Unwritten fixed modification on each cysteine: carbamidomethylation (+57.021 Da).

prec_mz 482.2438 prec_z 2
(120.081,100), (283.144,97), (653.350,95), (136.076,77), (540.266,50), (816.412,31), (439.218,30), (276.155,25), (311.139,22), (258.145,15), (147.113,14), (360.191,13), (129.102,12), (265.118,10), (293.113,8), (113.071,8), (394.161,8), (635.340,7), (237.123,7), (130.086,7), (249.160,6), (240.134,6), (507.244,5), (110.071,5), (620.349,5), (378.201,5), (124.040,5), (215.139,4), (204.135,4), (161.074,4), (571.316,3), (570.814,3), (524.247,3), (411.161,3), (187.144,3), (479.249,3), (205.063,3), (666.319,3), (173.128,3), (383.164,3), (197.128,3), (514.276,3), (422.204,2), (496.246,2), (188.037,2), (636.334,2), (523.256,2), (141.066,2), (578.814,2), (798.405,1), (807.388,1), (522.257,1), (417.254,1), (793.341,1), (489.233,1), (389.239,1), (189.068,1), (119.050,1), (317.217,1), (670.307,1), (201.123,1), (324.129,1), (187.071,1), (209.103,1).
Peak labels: 120.081 F immonium, 129.102 y(1)-H2O, 130.086 y(1)-NH3, 136.076 Y immonium, 147.113 y(1), 187.144 internal IT-CO, 197.128 internal IT-H2O, 215.139 internal IT, 237.123 internal TY-CO, 258.145 y(2)-H2O, 265.118 internal TY, 276.155 y(2), 283.144 a(2), 293.113 internal YE, 311.139 b(2), 360.191 internal YIT-H2O, 378.201 internal YIT, 394.161 internal TYE, 439.218 y(3), 507.244 internal ITYE, 522.257 y(4)-H2O, 540.266 y(4), 635.340 y(5)-H2O, 653.350 y(5), 798.405 y(6)-H2O, 816.412 y(6)
Peptide candidates:
* FYITYEK	confident
Formula: C48H66N8O13
Calculated monoisotopic mass: 962.4749 Da
Precursor mass error: -2.0 ppm
Explained intensity: 86%
Neutral mass: 962.473 Da
Residues the ladder does not order: none

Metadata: Derived from Homo sapiens. Precursors were fragmented using HCD.